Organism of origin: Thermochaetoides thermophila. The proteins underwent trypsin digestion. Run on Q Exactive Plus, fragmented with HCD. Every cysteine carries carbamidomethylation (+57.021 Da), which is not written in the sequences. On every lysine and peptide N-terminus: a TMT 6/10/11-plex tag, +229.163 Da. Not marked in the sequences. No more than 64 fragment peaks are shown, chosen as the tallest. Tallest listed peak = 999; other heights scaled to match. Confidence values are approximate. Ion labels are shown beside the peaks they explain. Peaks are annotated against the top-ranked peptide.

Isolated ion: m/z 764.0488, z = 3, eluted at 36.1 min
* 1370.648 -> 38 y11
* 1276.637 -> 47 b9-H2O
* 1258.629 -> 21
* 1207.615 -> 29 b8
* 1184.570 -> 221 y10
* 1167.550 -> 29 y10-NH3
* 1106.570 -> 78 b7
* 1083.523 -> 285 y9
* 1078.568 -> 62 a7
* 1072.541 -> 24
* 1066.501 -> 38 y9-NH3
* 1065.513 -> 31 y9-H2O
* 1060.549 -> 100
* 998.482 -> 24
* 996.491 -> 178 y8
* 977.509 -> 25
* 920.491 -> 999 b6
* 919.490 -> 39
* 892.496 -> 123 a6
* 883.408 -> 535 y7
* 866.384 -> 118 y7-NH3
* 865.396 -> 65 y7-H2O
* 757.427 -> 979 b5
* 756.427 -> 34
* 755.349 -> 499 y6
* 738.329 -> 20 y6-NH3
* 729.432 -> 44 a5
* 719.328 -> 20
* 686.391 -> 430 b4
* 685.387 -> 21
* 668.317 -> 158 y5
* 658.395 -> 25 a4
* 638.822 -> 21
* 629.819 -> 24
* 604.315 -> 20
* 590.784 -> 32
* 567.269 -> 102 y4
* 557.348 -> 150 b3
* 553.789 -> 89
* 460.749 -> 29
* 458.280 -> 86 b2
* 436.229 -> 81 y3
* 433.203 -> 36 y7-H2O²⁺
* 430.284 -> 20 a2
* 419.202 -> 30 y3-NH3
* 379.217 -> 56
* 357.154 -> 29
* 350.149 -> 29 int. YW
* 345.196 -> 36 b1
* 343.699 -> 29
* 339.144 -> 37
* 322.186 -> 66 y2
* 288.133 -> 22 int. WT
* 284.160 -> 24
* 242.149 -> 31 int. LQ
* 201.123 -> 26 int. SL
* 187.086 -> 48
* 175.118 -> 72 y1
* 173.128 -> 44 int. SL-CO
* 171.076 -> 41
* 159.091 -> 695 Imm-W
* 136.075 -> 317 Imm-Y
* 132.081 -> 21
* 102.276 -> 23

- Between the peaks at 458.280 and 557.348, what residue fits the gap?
  The gap comes to 99.068. The residue that fits is valine (V), residue mass 99.068.

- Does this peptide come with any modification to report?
  The answer is no.

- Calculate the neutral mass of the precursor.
  The value is 2289.125 Da, the product of (m/z − 1.00728) and 3.

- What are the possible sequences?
  DLVEAYWTSLQSTMNFR
Certainty: firm

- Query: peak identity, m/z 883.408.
  m/z 883.408, ion y7, the last 7 residues (QSTMNFR), charge 1+.

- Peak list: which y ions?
  y1, y2, y3, y4, y5, y6, y7, y8, y9, y10 and y11.